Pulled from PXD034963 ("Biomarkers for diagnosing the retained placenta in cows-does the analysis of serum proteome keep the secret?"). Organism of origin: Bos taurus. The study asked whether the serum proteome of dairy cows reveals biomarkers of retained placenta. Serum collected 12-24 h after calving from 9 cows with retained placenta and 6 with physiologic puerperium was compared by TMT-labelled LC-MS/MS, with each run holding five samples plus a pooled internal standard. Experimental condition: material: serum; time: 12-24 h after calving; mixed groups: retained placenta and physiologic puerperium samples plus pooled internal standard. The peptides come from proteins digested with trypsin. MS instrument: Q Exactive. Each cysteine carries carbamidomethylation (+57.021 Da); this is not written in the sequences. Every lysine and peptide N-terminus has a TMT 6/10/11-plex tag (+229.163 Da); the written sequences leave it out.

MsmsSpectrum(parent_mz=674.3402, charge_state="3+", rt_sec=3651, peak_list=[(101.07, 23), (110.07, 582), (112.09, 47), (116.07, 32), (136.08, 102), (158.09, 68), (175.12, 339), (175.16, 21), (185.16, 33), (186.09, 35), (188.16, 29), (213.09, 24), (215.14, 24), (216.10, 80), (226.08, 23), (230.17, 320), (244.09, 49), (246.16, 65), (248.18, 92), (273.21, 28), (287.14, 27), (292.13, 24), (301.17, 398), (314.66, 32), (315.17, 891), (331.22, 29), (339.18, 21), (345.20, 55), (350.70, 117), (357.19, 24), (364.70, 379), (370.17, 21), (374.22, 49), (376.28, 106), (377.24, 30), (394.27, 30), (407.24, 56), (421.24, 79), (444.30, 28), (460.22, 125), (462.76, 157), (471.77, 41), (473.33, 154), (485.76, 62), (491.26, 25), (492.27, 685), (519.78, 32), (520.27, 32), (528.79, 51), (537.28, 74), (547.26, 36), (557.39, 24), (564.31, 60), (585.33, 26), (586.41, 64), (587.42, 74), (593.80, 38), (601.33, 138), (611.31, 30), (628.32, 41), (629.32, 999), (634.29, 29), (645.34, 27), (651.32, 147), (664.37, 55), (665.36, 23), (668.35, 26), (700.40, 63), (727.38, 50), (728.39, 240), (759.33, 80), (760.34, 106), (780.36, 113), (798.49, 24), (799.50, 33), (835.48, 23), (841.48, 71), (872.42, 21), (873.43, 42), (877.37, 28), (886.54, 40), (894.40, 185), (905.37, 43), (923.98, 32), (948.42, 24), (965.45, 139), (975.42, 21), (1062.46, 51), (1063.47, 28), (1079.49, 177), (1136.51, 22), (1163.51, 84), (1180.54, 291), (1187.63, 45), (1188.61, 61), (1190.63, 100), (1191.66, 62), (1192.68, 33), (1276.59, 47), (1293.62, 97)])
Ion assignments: 101.07 Q immonium; 110.07 H immonium; 112.09 R-NH3 immonium; 136.08 Y immonium; 158.09 y1-NH3; 175.12 y1; 186.09 int(NA); 215.14 int(IT); 216.10 int(TN); 226.08 int(NE-H2O); 230.17 intact tag; 244.09 int(NE); 246.16 y2; 287.14 int(TNA); 292.13 int(YQ); 315.17 b3(2+); 357.19 y3-NH3; 364.70 b4(2+); 374.22 y3; 377.24 b1; 421.24 b5(2+); 462.76 b6-H2O(2+); 471.77 b6(2+); 492.27 b2; 519.78 b7-H2O(2+); 528.79 b7(2+); 537.28 y4; 564.31 b8(2+); 601.33 a3; 611.31 b3-H2O; 629.32 b3; 634.29 y5-NH3; 651.32 y5; 700.40 a4; 728.39 b4; 780.36 y6; 841.48 b5; 877.37 y7-NH3; 894.40 y7; 948.42 y8-NH3; 965.45 y8; 1062.46 y9-NH3; 1079.49 y9; 1163.51 y10-NH3; 1180.54 y10; 1276.59 y11-NH3; 1293.62 y11
First choice: FDHVITNANENYQAR
Assignment confidence: firm, 99%
Runners-up: none
Modified residues: only the fixed ones
Monoisotopic mass: 2019.9965 Da
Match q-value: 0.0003
From protein: Complement C1q subcomponent subunit B (C1QB, Q2KIV9)
Protein positions: 136-150
Organism: Bos taurus
Neutral mass: 2019.999 Da
Residues the ladder does not order: none
Likely co-fragmented peptide: DDSPDLPK/2 at m/z 672.87, with 376.28 y1; 460.22 b2; 473.33 y2; 547.26 b3; 586.41 y3; 759.33 b5; 798.49 y5; 872.42 b6